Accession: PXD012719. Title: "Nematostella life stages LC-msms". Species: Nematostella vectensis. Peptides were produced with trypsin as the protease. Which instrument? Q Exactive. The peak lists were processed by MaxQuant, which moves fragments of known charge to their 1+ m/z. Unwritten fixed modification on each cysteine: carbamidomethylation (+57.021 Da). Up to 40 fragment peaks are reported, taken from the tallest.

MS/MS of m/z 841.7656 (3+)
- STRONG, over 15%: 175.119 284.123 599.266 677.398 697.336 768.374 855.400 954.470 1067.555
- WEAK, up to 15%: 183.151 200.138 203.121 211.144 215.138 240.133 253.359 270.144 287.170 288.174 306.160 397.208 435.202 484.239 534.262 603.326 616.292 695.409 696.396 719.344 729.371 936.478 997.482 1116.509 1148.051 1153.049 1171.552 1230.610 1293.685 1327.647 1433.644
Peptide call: EKQPIVPGELSDYIVSAYVEMR (confidence 99%)
PTMs: none; Molecular formula: C113H179N27O36S; Precursor mass error: +0.9 ppm; Bond coverage: 11 of 21; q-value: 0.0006; From protein: DNA replication licensing factor MCM7 (MCM7, A7SEF9); Organism: Nematostella vectensis; Observed mass: 2522.275 Da; Order not shown by the fragments: E1-V6, P7-D12
Matched peaks:
mz,ion
175.119,y1
306.160,y2
435.202,y3
534.262,y4
697.336,y5
768.374,y6
855.400,y7
954.470,y8
1067.555,y9
1230.610,y10
695.409,b6
1293.685,b12
1327.647,y11-H2O
240.133,b2-H2O
677.398,b6-H2O
183.151,internal PI-CO
211.144,internal PI
284.123,internal PGE
397.208,internal PGEL
484.239,internal PGELS
599.266,internal PGELSD